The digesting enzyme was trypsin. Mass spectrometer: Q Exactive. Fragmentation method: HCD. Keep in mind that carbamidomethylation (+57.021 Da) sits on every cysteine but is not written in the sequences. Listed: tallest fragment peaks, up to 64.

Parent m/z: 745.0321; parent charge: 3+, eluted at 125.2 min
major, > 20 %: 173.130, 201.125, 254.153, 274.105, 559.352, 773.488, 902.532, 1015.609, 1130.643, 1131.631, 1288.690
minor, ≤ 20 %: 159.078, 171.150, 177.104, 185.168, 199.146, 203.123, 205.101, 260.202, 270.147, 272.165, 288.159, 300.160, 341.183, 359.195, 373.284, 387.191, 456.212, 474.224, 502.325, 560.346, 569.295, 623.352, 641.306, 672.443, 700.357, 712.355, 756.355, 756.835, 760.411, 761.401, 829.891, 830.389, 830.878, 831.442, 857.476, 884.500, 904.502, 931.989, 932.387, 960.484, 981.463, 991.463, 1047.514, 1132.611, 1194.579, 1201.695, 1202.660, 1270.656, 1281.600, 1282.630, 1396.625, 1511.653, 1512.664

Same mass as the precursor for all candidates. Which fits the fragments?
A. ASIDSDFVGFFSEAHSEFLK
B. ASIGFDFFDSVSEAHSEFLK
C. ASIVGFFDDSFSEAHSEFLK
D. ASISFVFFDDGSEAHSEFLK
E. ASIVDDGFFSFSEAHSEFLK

Choose C, ASIVGFFDDSFSEAHSEFLK. Matched b and y ions: 12 for A, 9 for B, 14 for C, 10 for D and 12 for E.

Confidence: 0.99
Peak annotations: {"159.08": "b2", "254.15": "b3-H2O", "260.20": "y2", "272.17": "b3", "623.35": "y5", "641.31": "y11^2+", "756.36": "y13^2+", "760.41": "y6", "829.89": "y14^2+", "830.39": "y14^2+ isotope", "831.44": "y7", "960.48": "y8", "981.46": "y17^2+", "1047.51": "y9", "1194.58": "y10", "1281.60": "y11", "1396.63": "y12", "1511.65": "y13", "1512.66": "y13 isotope"}